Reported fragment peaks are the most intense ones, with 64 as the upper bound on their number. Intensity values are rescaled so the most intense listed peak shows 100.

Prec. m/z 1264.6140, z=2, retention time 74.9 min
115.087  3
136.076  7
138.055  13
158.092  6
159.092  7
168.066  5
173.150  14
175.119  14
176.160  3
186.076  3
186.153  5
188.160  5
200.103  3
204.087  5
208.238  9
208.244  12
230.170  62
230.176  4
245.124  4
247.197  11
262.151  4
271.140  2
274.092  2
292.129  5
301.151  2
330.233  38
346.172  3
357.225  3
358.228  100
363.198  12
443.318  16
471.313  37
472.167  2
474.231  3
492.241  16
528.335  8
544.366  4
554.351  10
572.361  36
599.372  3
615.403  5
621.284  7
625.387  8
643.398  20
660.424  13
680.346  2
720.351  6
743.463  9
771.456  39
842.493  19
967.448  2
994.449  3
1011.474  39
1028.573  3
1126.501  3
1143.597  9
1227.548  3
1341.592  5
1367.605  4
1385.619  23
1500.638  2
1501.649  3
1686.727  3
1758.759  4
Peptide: (+229.16)-QITAQAWDGTTDYQVEETSR
Match confidence: firm, 99%
Other contenders: nothing close
Modified residues: a TMT 6/10/11-plex tag on the N-terminus
Chemical formula: C105[13C]4H167N28[15N]O40
Intensity explained: 81%
Backbone bonds with an ion: 17 of 19
Protein: 17S U2 SnRNP complex component HTATSF1 (HTATSF1, O43719)
Protein positions: 341-360
Interpreted peaks:
358.228 b1
230.170 intact tag
1011.474 y8
771.456 b5
330.233 a1
471.313 b2
572.361 b3
1385.619 y12
643.398 b4
842.493 b6
443.318 a2
492.241 y4
175.119 y1
363.198 y3
554.351 b3-H2O
743.463 a5
1143.597 b8
625.387 b4-H2O
136.076 imm(Y)
159.092 imm(W)
621.284 y5
158.092 y1-NH3
720.351 y6
615.403 a4
292.129 internal YQ
544.366 a3
245.124 y2-NH3
262.151 y2
1367.605 y12-H2O
1501.649 y13 isotope
1028.573 b7
200.103 internal AQ
1126.501 y9
346.172 y3-NH3
474.231 y4-H2O
1686.727 y14
1227.548 y10
994.449 y8-NH3
271.140 internal AQA
301.151 internal TAQ
1500.638 y13

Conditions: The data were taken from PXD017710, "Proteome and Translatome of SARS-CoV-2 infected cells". The origin of the sample is Homo sapiens. Proteolysis was carried out with trypsin. Instrument: Q Exactive HF, HCD.